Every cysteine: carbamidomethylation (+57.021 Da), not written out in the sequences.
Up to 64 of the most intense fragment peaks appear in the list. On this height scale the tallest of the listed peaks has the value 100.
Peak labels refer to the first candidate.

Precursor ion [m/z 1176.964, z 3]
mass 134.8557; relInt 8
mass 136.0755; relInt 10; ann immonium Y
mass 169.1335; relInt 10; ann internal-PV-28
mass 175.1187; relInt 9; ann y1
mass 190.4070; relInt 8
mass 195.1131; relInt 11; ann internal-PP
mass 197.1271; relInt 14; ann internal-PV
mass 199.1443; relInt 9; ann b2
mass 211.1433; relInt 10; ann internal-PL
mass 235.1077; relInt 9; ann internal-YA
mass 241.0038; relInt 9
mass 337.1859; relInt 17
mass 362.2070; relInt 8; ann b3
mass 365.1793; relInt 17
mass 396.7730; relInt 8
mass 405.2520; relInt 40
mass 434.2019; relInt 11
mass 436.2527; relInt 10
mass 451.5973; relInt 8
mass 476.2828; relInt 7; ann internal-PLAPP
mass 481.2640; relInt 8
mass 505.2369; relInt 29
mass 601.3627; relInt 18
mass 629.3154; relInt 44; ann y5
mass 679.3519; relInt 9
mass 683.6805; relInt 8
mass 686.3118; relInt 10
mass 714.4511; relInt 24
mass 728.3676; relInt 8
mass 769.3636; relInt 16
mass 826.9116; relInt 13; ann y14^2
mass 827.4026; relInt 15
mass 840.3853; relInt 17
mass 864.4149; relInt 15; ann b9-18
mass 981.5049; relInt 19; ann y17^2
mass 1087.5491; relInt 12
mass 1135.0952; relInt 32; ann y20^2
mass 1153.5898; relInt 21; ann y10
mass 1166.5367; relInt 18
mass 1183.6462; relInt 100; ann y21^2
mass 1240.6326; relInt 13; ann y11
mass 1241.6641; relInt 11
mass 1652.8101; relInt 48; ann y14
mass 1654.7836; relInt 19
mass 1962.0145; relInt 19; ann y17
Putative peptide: VVYAAGSFSPLAPPPLPVLPEWSPVTQVPGHYR
Confidence: 90%
Competing matches: none close
Formula: C169H250N40O43
Monoisotopic mass: 3527.8605 Da
Explained intensity: 54%
Bonds covered: 10 of 32

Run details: The protease used was trypsin. Instrument: Q Exactive, HCD.